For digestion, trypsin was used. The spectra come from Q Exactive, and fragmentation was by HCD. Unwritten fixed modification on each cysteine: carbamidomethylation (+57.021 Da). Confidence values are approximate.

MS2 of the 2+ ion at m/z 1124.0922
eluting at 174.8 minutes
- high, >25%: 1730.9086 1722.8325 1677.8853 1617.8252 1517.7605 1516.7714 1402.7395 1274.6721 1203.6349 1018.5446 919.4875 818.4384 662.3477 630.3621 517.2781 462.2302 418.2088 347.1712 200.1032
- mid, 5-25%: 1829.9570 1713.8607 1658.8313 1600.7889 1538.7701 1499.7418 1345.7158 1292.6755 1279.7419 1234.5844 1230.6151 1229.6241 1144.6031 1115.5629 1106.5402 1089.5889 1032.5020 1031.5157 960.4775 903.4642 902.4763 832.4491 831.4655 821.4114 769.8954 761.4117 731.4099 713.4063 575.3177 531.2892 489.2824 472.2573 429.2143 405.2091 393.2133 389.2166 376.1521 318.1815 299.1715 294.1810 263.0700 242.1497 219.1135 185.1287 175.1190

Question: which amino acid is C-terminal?
That is lysine (K).

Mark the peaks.
y4+ = 405.2091, y5+ +G = 462.2302, y6+ +L = 575.3177, y7+ +S = 662.3477, y8+ +V = 761.4117, y9+ +G = 818.4384, y10+ +T = 919.4875, y11+ +V = 1018.5446, y12+ +A = 1089.5889, y13+ +N = 1203.6349, y14+ +A = 1274.6721, y15+ +A = 1345.7158, y16+ +G = 1402.7395, y17+ +N = 1516.7714, y18+ +T = 1617.8252, y19+ +L = 1730.9086, y20+ +V = 1829.9570, b2+ +AQ = 200.1032, b3+ +F = 347.1712, b4+ +A = 418.2088, b5+ +V = 517.2781, b6+ +L = 630.3621, b7+ +T = 731.4099, b9+ +NG = 902.4763, b13+ = 1229.6241, y17-NH3+ = 1499.7418, y18-NH3+ = 1600.7889, y19-NH3+ = 1713.8607, b7-H2O+ = 713.4063, a5+ = 489.2824, internal FA = 219.1135, internal FAV = 318.1815

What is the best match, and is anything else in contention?
AQFAVLTNGAANAVTGVSLGGSNK
Assignment confidence: high

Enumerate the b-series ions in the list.
b2, b3, b4, b5, b6, b7, b9 and b13.

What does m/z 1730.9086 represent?
m/z 1730.9086 is due to y19+, that is, the last 19 residues (LTNGAANAVTGVSLGGSNK), charge 1+.

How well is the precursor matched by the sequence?
Theoretical m/z 1124.0900; mass error +1.9 ppm.